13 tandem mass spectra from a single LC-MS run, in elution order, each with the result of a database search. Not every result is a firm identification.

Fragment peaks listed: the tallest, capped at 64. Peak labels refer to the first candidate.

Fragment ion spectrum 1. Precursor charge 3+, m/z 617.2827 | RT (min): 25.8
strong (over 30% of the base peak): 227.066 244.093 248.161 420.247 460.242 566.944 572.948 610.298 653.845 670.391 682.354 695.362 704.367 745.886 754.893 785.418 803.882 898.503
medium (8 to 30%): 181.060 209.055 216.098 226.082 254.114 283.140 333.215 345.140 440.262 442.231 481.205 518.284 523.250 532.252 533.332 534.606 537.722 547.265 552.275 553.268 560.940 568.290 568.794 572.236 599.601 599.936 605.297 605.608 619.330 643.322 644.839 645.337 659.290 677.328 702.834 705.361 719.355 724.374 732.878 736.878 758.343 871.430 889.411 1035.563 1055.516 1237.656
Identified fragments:
216.098 → a2
226.082 → b2-H2O
227.066 → b2-NH3
244.093 → b2
333.215 → y3
345.140 → b3
420.247 → y4
518.284 → y9++
533.332 → y5
653.845 → y12-H3PO4++
670.391 → y6
702.834 → y12++
704.367 → y13-H3PO4++
754.893 → y14-H3PO4++
785.418 → y7
803.882 → y14++
898.503 → y8
1035.563 → y9
Ranked matches:
1. DQTTST(ph)THIN(deam)HISSVK | 75%
Observed mass: 1848.826 Da

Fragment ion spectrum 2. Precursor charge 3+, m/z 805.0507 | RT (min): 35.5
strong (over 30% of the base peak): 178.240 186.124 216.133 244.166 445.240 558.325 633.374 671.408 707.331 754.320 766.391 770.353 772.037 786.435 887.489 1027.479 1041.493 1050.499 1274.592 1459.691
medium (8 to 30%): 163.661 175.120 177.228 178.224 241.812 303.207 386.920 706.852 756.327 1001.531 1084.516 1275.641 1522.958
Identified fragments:
186.124 → internal GK
216.133 → b2
244.166 → y2
445.240 → y5
558.325 → y6
671.408 → y7
754.320 → b14-H2O++
770.353 → y15++
786.435 → y8
887.489 → y9
1001.531 → y10
1084.516 → b22-H3PO4++
Ranked matches:
1. SKESLQEAGKS(ph)DANTDLIGGSPK isolated at M+1 | 65%
2. SKES(ph)LQEAGKSDANTDLIGGSPK isolated at M+1 | 30%
Taxon: Mus musculus | Observed mass: 2412.130 Da (M+1 peak)

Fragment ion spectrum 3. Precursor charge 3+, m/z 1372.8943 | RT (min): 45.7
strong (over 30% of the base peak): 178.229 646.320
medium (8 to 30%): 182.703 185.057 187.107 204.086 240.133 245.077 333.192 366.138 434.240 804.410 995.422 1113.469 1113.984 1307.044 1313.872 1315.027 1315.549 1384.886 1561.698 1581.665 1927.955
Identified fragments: none made
Ranked matches: none found
Observed mass: 4115.661 Da

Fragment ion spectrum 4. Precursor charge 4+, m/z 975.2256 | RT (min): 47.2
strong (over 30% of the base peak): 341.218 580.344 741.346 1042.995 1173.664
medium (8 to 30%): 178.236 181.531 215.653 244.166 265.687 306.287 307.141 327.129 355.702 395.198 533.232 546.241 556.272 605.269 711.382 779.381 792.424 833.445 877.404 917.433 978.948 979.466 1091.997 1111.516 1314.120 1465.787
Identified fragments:
244.166 → y2
341.218 → y3
556.272 → b10-H3PO4++
580.344 → y6
605.269 → b10++
711.382 → b7-H3PO4
792.424 → y8
978.948 → b19-H3PO4++
1042.995 → b20-H3PO4++
1091.997 → b20++
1111.516 → b21-H3PO4++
1173.664 → y12
Ranked matches:
1. LSRGS(ph)IDREDGSFQGPTGNQHIYQPVGKPDPAAPPK isolated at M+1 | 40%
2. LS(ph)RGSIDREDGSFQGPTGNQHIYQPVGKPDPAAPPK isolated at M+1 | 40%
Observed mass: 3896.873 Da (M+1 peak)

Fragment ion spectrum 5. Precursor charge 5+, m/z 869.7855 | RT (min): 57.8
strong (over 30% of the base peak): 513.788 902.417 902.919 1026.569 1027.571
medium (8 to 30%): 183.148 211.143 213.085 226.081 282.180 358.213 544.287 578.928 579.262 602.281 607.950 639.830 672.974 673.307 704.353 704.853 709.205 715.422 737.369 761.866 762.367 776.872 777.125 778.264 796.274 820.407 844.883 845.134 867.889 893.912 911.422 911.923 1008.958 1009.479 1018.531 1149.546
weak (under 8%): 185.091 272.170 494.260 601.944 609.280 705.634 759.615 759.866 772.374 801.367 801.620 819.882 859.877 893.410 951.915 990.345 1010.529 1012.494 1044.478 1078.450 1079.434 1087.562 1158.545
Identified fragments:
183.148 → internal PL-CO
185.091 → internal PS
211.143 → internal PL
213.085 → internal PD
272.170 → y2
282.180 → internal PLA
358.213 → y6++
494.260 → internal PLAPD
513.788 → y9++
607.950 → y16+++
609.280 → internal PTSHW
639.830 → y11++
704.353 → y12++
704.853 → y12++ 13C
715.422 → y6
737.369 → internal PTSHWK
761.866 → y13++
762.367 → y13++ 13C
772.374 → y21+++
902.417 → y16-H2O++
902.919 → y16-H2O++ 13C
911.422 → y16++
911.923 → y16++ 13C
1008.958 → y18-NH3++
1026.569 → y9
1027.571 → y9 13C
1149.546 → y21-NH3++
Ranked matches:
1. APSDDGSLKS(ph)SS(ph)PTSHWKPLAPDPSDDEHDPVDSISRPR isolated at M+2 | 5%
2. APS(ph)DDGSLKSSS(ph)PTSHWKPLAPDPSDDEHDPVDSISRPR isolated at M+2 | 5%
3. APSDDGSLKSS(ph)S(ph)PTSHWKPLAPDPSDDEHDPVDSISRPR isolated at M+2 | 5%
4. APSDDGS(ph)LKSSS(ph)PTSHWKPLAPDPSDDEHDPVDSISRPR isolated at M+2 | 5%
Observed mass: 4343.891 Da (M+2 peak)

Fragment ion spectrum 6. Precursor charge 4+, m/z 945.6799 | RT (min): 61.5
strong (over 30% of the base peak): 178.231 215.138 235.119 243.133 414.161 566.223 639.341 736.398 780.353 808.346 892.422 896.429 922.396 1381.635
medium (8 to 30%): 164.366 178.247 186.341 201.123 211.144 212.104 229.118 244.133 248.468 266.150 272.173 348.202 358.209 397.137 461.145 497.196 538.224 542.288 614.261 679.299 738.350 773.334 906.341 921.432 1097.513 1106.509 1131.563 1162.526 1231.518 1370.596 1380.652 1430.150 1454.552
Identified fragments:
215.138 → a2
243.133 → b2
244.133 → y2-NH3
348.202 → internal PHI
358.209 → y3
542.288 → y5
639.341 → y6
736.398 → y7
780.353 → a7
808.346 → b7
896.429 → y17-NH3++
921.432 → b8
1131.563 → b10
1380.652 → y26-H3PO4++
Ranked matches:
1. IEDSEPHIPLIDDT(ph)DAEDDAPTKRN(deam)SSPPPSPNK isolated at M+1 | 35%
2. IEDSEPHIPLIDDTDAEDDAPTKRNSS(ph)PPPSPNK isolated at M+2 | 15%
Observed mass: 3778.690 Da (M+1 peak)

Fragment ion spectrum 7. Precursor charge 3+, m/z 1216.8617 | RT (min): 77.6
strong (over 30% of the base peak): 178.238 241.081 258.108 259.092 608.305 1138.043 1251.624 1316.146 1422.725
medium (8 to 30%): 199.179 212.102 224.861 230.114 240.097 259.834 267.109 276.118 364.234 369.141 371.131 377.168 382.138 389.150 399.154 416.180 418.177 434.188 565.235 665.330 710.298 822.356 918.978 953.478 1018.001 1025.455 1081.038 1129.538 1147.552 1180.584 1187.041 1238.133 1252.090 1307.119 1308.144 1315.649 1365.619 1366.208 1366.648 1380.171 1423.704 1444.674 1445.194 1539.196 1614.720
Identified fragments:
199.179 → a2
258.108 → y2-H2O
259.092 → y2-NH3
276.118 → y2
364.234 → b3
377.168 → y3
382.138 → internal HED
389.150 → internal QEM
416.180 → y4-H2O
418.177 → internal MGTQ
434.188 → y4
565.235 → y5
608.305 → b5
665.330 → b6
1187.041 → b20-H3PO4++
1422.725 → b12
Ranked matches:
1. LIHEDGIIRPYDRQES(ph)EGS(ph)DLLEQEMGTQE isolated at M+1 | 50%
2. LIHEDGIIRPY(ph)DRQES(ph)EGSDLLEQEMGTQE isolated at M+1 | 15%
3. LIHEDGIIRPY(ph)DRQESEGS(ph)DLLEQEMGTQE isolated at M+1 | 15%
4. LIHEDGIIRPYDRQ(deam)ES(ph)EGS(ph)DLLEQEMGTQE | 10%
Taxon: Mus musculus | Observed mass: 3647.563 Da (M+1 peak)

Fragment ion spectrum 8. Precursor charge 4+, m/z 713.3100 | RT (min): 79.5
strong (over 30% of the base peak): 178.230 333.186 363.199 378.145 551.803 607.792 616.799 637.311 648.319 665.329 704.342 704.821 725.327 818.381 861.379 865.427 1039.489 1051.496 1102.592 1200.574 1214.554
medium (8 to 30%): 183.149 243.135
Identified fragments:
363.199 → y3
378.145 → internal S(ph)PI
637.311 → y5
861.379 → y15++
865.427 → y7
1051.496 → y9
1214.554 → y10
Ranked matches:
1. SSMASS(ph)PISSISADSFYADIDHHTSR isolated at M+1 | 25%
2. SS(ph)MASSPISSISADSFYADIDHHTSR isolated at M+1 | 10%
3. S(ph)SMASSPISSISADSFYADIDHHTSR isolated at M+1 | 10%
4. SSMAS(ph)SPISSISADSFYADIDHHTSR isolated at M+1 | 5%
Observed mass: 2849.211 Da (M+1 peak)

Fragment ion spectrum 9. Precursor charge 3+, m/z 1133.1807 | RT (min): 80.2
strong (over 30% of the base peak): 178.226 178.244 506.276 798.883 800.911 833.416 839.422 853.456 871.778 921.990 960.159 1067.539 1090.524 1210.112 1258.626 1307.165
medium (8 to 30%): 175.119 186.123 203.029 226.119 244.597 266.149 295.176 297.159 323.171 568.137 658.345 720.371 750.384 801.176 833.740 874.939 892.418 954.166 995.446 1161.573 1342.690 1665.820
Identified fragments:
175.119 → y1
186.123 → a2
506.276 → y4
658.345 → y12++
750.384 → y14++
833.416 → y16-H3PO4++
892.418 → y8
1090.524 → y10
1665.820 → y16-H3PO4
Ranked matches:
1. NVGNNSFNDIMEANLPS(ph)PSPKPTPSSDMTVR isolated at M+1 | 55%
Observed mass: 3396.520 Da (M+1 peak)

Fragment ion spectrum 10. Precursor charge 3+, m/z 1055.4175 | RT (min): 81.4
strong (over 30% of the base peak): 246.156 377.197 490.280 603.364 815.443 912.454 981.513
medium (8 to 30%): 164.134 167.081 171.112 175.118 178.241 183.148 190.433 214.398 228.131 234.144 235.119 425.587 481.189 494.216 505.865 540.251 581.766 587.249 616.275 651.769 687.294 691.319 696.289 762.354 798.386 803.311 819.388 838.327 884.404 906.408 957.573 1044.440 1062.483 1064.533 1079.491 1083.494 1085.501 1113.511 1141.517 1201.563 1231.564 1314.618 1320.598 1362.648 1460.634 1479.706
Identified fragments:
171.112 → internal AV
175.118 → y1
235.119 → internal PH
246.156 → y2
377.197 → y3
481.189 → b4
490.280 → y4
540.251 → y9++
581.766 → y10-H3PO4++
603.364 → y5
691.319 → b6
696.289 → b14-H3PO4++
762.354 → b7
815.443 → y7
819.388 → b8
838.327 → y15++
906.408 → b9
981.513 → y9-H3PO4
1062.483 → b11-H3PO4
1079.491 → y9
Ranked matches:
1. DMPHPLAGSSS(ph)EEAVGGDST(ph)PS(ph)PDLLMAR | 30%
2. DMPHPLAGSS(ph)SEEAVGGDST(ph)PS(ph)PDLLMAR | 30%
3. DMPHPLAGSSS(ph)EEAVGGDS(ph)TPS(ph)PDLLMAR | 10%
4. DMPHPLAGSS(ph)SEEAVGGDS(ph)TPS(ph)PDLLMAR | 10%
Taxon: Mus musculus | Observed mass: 3163.231 Da

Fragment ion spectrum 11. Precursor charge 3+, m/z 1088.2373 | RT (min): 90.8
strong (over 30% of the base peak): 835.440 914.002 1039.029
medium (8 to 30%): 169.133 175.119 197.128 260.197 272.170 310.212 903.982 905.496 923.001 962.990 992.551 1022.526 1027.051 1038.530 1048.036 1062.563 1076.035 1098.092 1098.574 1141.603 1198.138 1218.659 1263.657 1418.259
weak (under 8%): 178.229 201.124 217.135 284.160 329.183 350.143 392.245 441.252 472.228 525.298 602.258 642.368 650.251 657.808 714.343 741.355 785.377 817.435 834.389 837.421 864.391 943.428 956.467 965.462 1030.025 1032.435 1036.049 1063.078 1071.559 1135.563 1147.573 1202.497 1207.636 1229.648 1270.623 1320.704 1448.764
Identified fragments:
169.133 → internal PV-CO
175.119 → y1
197.128 → internal PV
201.124 → internal LS
272.170 → y2
284.160 → internal SPV
310.212 → internal PVL
329.183 → b4
441.252 → internal PVLM
525.298 → b6
642.368 → internal PPPRPP
817.435 → y9-H2O
835.440 → y9
914.002 → y19-H3PO4++
962.990 → y19++
1027.051 → y21-H3PO4++
1062.563 → y22-H3PO4++
1076.035 → y21++
1098.092 → y23-H3PO4++
1141.603 → y24-H3PO4++
1198.138 → y25-H3PO4++
1263.657 → y26-H3PO4++
1418.259 → y29-H3PO4++
Ranked matches:
1. GALSPVLMLSAAPEPPPRPPPALS(ph)PPGPGSAPR isolated at M+1 | 90%
Modifications: phosphorylation on S24 | Molecular formula: C144H234N39O43PS | Share of listed intensity explained: 49% | Taxon: Mus musculus | Observed mass: 3261.690 Da (M+1 peak) | Residues the ladder does not order: G1-S4, P5-V6, L7-A12, P13-E14, P15-S24, P25-A31

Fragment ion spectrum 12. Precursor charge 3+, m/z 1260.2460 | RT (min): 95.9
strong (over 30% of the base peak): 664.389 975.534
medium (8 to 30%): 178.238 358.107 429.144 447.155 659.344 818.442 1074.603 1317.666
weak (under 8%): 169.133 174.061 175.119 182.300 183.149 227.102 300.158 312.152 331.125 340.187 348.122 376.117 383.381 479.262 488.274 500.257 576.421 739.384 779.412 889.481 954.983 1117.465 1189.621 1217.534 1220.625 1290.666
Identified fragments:
300.158 → b3
479.262 → y4
659.344 → y12++
818.442 → y7
889.481 → y8
1220.625 → y11
1317.666 → y12
Ranked matches:
1. IADFGFSNEFTVGSKLDTFC(cam)GS(ph)PPYAAPELFQGK isolated at M+1 | 35%
2. IADFGFSNEFTVGS(ph)KLDTFC(cam)GSPPYAAPELFQGK isolated at M+1 | 5%
3. IADFGFS(ph)NEFTVGSKLDTFC(cam)GSPPYAAPELFQGK isolated at M+1 | 5%
4. IADFGFSNEFTVGSKLDT(ph)FC(cam)GSPPYAAPELFQGK isolated at M+1 | 5%
Observed mass: 3777.716 Da (M+1 peak)

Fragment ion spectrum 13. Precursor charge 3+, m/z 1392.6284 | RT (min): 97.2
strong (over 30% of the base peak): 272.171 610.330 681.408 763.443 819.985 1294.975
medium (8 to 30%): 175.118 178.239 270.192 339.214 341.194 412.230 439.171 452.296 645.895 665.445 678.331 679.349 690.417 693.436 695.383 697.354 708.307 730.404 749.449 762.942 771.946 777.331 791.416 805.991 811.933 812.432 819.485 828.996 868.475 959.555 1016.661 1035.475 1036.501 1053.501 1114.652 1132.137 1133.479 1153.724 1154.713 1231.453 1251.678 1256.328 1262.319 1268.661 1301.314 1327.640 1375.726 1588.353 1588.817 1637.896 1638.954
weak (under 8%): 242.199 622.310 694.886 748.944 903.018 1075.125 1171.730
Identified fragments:
175.118 → y1
242.199 → a2
270.192 → b2
272.171 → y2
339.214 → b3-H3PO4
341.194 → y3-H3PO4
412.230 → y4-H3PO4
439.171 → y3
452.296 → b4-H3PO4
610.330 → y6-H3PO4
645.895 → b11-H3PO4++
678.331 → b5
681.408 → b12-H3PO4++
693.436 → b6-H3PO4
694.886 → b11++
695.383 → b11++ 13C
708.307 → y6
730.404 → b12++
762.942 → b13-H3PO4++
763.443 → b13-H3PO4++ 13C
777.331 → y7-H3PO4
791.416 → b6
811.933 → b13++
812.432 → b13++ 13C
819.485 → b14-H3PO4++
819.985 → b14-H3PO4++ 13C
868.475 → b14++
1016.661 → b9-H3PO4
1114.652 → b9
1132.137 → b21-H3PO4++
1133.479 → y10-H3PO4
1153.724 → b10-H3PO4
1231.453 → y10
1251.678 → b10
Ranked matches:
1. RLS(ph)LQLPILHHAYLPSIGGVDASC(cam)VS(ph)PC(cam)VS(ph)PTAS(ph)PR | 85%
2. RLS(ph)LQLPILHHAYLPSIGGVDAS(ph)C(cam)VSPC(cam)VS(ph)PTAS(ph)PR | 10%
Modifications: phosphorylation on S3, carbamidomethylation on C24, phosphorylation on S26, carbamidomethylation on C28, phosphorylation on S30 and phosphorylation on S34 | Molecular formula: C169H279N49O62P4S2 | Share of listed intensity explained: 66% | Taxon: Mus musculus | Observed mass: 4174.863 Da | Residues the ladder does not order: R1-L2, S3-Q5, P7-L9, P15-S26, P27-S30, P31-A33

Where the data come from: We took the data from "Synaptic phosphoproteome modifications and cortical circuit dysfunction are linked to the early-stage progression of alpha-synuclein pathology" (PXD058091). Source species: Mus musculus. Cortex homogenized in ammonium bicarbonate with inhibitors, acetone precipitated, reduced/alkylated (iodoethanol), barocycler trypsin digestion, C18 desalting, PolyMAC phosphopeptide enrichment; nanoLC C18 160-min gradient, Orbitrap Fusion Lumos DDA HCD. Experimental condition: strain: C57; material: sensorimotor cortex homogenate; treatment: alpha-synuclein preformed fibrils; time: 3 months post-injection; extract: phosphopeptide enrichment (PolyMAC). Protease for the digest: trypsin. MS2 spectra: HCD, acquired on Orbitrap Fusion Lumos.